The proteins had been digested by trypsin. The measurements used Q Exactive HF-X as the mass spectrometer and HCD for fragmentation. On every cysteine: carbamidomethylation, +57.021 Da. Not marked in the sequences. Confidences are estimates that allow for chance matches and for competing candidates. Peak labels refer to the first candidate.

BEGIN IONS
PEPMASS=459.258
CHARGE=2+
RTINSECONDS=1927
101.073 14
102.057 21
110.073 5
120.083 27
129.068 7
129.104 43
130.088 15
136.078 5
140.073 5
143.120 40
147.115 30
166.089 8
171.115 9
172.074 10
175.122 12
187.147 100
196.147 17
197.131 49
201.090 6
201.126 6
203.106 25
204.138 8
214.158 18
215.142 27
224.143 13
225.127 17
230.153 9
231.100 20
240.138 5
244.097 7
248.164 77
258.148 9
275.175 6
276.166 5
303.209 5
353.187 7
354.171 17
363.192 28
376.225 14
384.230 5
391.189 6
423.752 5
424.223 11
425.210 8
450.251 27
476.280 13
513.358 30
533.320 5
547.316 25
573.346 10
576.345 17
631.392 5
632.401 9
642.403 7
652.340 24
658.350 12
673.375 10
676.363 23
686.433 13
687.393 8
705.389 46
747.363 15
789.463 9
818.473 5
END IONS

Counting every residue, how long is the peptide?
The peptide is 8 residues long.

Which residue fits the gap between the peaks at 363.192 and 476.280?
A gap of 113.088 fits leucine or isoleucine (L/I), residue mass 113.084.

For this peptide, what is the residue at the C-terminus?
It is lysine (K).

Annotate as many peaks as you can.
mz,ion
101.073,a1
102.057,Imm-E
129.104,y1-H2O
130.088,y1-NH3
147.115,y1
214.158,a2
224.143,b2-H2O
225.127,b2-NH3
230.153,y2-H2O
248.164,y2
353.187,b3-H2O
354.171,b3-NH3
363.192,y3
424.223,b4-H2O
425.210,b4-NH3
450.251,prec-H2O++
476.280,y4
547.316,y5
652.340,b6-H2O
658.350,y6-H2O
676.363,y6

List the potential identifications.
QLEAIDTK
How sure: near certain, 99%
Alternatives: none close

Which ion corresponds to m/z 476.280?
What appears at m/z 476.280 is y4, namely the last 4 residues (IDTK), charge 1+.